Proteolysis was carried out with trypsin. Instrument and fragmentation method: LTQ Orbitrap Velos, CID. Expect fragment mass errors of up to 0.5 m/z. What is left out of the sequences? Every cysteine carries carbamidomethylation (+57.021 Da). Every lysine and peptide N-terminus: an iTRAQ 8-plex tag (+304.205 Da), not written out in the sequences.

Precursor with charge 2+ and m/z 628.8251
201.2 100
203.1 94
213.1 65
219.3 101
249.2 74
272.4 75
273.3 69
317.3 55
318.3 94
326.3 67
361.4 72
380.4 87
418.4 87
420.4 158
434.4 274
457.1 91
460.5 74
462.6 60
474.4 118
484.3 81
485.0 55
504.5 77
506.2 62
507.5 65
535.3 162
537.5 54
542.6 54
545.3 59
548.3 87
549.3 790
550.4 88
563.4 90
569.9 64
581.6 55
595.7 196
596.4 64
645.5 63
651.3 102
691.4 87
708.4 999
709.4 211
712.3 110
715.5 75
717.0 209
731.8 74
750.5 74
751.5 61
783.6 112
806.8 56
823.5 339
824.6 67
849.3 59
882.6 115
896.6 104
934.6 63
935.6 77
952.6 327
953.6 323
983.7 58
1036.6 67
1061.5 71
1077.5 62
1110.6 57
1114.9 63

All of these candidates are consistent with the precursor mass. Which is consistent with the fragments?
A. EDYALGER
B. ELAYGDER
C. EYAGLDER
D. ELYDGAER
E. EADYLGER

(A)
In terms of matched b and y ions, the counts are 12 for A, 3 for B, 3 for C, 4 for D and 7 for E.

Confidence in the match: 0.99
Labelled peaks: 361.4 y3 | 434.4 b1 | 474.4 y4 | 545.3 y5 | 549.3 b2 | 550.4 b2 iso1 | 691.4 y6-NH3 | 708.4 y6 | 709.4 y6 iso1 | 712.3 b3 | 783.6 b4 | 823.5 y7 | 824.6 y7 iso1 | 896.6 b5 | 935.6 b6-H2O